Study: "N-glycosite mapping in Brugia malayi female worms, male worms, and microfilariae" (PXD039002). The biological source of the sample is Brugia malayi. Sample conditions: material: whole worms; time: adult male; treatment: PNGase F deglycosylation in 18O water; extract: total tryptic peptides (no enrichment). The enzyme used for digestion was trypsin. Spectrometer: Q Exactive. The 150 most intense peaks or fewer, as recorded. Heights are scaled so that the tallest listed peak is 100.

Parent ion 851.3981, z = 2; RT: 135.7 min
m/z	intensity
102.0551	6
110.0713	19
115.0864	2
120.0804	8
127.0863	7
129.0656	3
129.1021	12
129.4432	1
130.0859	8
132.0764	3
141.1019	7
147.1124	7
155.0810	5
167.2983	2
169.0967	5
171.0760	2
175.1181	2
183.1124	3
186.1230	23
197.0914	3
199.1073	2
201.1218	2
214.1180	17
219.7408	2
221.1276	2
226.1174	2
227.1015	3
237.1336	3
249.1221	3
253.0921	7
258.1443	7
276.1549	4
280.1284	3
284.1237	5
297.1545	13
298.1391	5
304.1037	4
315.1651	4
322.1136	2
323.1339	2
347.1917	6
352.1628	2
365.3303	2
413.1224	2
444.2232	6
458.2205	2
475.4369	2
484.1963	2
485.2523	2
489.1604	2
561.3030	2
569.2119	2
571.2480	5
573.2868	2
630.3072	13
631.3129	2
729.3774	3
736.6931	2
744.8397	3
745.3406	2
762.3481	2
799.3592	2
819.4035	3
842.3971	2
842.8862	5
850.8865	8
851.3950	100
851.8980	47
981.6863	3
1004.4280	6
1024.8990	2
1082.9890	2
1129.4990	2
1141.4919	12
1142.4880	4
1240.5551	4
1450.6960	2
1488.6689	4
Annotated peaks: 102.0551 imm E | 110.0713 imm H | 120.0804 imm F | 127.0863 internal GP-CO | 129.1021 y_1-H2O | 130.0859 y_1-NH3 | 147.1124 y_1 | 155.0810 internal GP | 183.1124 internal VT-H2O | 186.1230 a_2 | 197.0914 b_2-NH3 | 199.1073 internal PE-CO | 201.1218 internal VT | 214.1180 b_2 | 221.1276 internal TF-CO | 227.1015 internal PE | 237.1336 internal VH | 249.1221 internal TF | 253.0921 internal HD | 258.1443 y_2-H2O | 276.1549 y_2 | 284.1237 internal GPE | 297.1545 b_3-H2O | 298.1391 b_3-NH3 | 315.1651 b_3 | 347.1917 y_3 | 352.1628 internal VHD | 413.1224 internal HDC[+57.0215] | 444.2232 b_4-H2O | 458.2205 y_4-H2O | 485.2523 internal TFVH | 561.3030 b_5 | 571.2480 y_10++ | 573.2868 y_5 | 630.3072 y_6 | 631.3129 y_6 M+1 | 729.3774 y_7 | 744.8397 y_13++ | 745.3406 y_13++ M+1 | 842.3971 prec-H2O++ | 842.8862 prec-NH3++ | 851.3950 prec++ | 851.8980 prec++ M+1 | 1004.4280 y_9 | 1129.4990 b_10 | 1141.4919 y_10 | 1142.4880 y_10 M+1 | 1240.5551 y_11 | 1488.6689 y_13
Candidates:
#1 NVTFVHDC[+57.0215]VGPEAEK (prob. 0.99)
PTMs: carbamidomethylation on C8 | Molecular formula: C73H112N20O25S | Calculated monoisotopic mass: 1700.7828 Da | Mass error: -0.7 ppm | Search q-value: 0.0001 | From protein: Phosphoglycerate kinase (bma-pgk-1, A0A0H5S3P5) | Protein positions: 90-104 | Species: Brugia malayi | Order not shown by the fragments: N1-V2, D7-C8, P11-E12